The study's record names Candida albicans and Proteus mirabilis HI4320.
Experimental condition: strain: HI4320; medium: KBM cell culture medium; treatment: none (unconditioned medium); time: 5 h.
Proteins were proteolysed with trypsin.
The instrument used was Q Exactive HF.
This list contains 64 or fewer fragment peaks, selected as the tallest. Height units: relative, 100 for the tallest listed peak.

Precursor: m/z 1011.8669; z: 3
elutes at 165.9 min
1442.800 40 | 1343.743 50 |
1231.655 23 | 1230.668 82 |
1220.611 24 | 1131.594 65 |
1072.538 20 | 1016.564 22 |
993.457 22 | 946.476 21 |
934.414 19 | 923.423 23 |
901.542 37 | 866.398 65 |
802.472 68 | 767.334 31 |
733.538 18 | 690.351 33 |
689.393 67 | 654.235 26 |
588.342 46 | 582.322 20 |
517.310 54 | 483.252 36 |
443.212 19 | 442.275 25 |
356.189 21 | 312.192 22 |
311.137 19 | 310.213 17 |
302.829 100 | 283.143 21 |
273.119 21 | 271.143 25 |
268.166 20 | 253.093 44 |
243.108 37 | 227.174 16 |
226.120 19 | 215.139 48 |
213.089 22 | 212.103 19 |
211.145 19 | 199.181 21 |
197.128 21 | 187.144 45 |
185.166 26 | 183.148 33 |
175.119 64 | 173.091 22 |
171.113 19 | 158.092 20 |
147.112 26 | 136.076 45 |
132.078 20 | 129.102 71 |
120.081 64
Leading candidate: DHGEGGTLVGSPLTGNVVIVDDVITAGTAIR, probability 0.99
Mods: none
Calculated mass: 3032.5778 Da
Mass error: +0.3 ppm
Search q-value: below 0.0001
Protein match: Orotate phosphoribosyltransferase (pyrE, B4F0W4)
Location: 104-134
Taxon: Proteus mirabilis
Neutral mass: 3032.579 Da
Assignments: 175.119: y1, 517.310: y5, 588.342: y6, 689.393: y7, 802.472: y8, 901.542: y9, 1016.564: y10, 1131.594: y11, 1230.668: y12, 1343.743: y13, 1442.800: y14, 253.093: b2, 654.235: b7, 767.334: b8, 866.398: b9, 923.423: b10, 1220.611: b13, 158.092: y1-NH3, 442.275: y4-H2O, 173.091: int TA, 183.148: int PL-CO, 187.144: int TL-CO, 197.128: int TL-H2O, 211.145: int PL, 215.139: int TL, 273.119: int TGN, 312.192: int PLT, 443.212: int IVDD, 483.252: int PLTGN, 582.322: int PLTGNV